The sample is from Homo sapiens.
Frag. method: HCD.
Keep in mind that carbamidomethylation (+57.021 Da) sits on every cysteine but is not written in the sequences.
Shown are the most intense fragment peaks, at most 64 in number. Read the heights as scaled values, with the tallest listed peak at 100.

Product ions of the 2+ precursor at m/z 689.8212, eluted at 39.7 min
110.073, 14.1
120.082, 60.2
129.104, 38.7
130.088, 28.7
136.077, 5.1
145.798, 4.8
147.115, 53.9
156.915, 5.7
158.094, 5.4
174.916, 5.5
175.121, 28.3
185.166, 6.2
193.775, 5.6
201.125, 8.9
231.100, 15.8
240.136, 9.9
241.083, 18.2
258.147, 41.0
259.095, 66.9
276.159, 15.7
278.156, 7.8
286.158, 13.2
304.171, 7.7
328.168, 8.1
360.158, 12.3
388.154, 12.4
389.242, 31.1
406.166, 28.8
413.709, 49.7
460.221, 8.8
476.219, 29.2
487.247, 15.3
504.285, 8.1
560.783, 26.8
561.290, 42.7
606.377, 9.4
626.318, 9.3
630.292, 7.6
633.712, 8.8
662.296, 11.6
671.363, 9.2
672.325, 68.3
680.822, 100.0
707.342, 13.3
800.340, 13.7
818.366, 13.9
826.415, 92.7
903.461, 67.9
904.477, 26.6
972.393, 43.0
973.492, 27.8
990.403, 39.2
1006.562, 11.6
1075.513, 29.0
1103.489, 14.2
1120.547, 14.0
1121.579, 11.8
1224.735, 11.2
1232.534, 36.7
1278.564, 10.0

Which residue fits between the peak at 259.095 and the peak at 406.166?
The distance between the peaks is 147.071, which fits the residue mass of phenylalanine (F), 147.068.

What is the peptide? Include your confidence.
{"EEFFHQGDIEK": "99%"}

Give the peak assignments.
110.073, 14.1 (Imm-H)
120.082, 60.2 (Imm-F)
129.104, 38.7 (y1-H2O)
130.088, 28.7 (y1-NH3)
136.077, 5.1 (?)
145.798, 4.8 (?)
147.115, 53.9 (y1)
156.915, 5.7 (?)
158.094, 5.4 (?)
174.916, 5.5 (?)
175.121, 28.3 (?)
185.166, 6.2 (?)
193.775, 5.6 (?)
201.125, 8.9 (?)
231.100, 15.8 (a2)
240.136, 9.9 (?)
241.083, 18.2 (b2-H2O)
258.147, 41.0 (y2-H2O)
259.095, 66.9 (b2)
276.159, 15.7 (y2)
278.156, 7.8 (?)
286.158, 13.2 (?)
304.171, 7.7 (?)
328.168, 8.1 (?)
360.158, 12.3 (?)
388.154, 12.4 (b3-H2O)
389.242, 31.1 (y3)
406.166, 28.8 (b3)
413.709, 49.7 (y7^2+)
460.221, 8.8 (?)
476.219, 29.2 (?)
487.247, 15.3 (y8^2+)
504.285, 8.1 (?)
560.783, 26.8 (y9^2+)
561.290, 42.7 (y5)
606.377, 9.4 (?)
626.318, 9.3 (?)
630.292, 7.6 (?)
633.712, 8.8 (?)
662.296, 11.6 (?)
671.363, 9.2 (?)
672.325, 68.3 (y6-NH3)
680.822, 100.0 (prec-H2O^2+)
707.342, 13.3 (?)
800.340, 13.7 (b6-H2O)
818.366, 13.9 (b6)
826.415, 92.7 (y7)
903.461, 67.9 (?)
904.477, 26.6 (?)
972.393, 43.0 (b8-H2O)
973.492, 27.8 (y8)
990.403, 39.2 (b8)
1006.562, 11.6 (?)
1075.513, 29.0 (?)
1103.489, 14.2 (b9)
1120.547, 14.0 (y9)
1121.579, 11.8 (?)
1224.735, 11.2 (?)
1232.534, 36.7 (b10)
1278.564, 10.0 (?)

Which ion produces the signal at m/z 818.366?
The peak at m/z 818.366 is b6: the first 6 residues (EEFFHQ), charge 1+.

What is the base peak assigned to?
That peak, m/z 680.822, is prec-H2O^2+: the whole peptide after loss of water.

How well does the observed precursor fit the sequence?
The computed m/z is 689.8173; the error is therefore +5.6 ppm.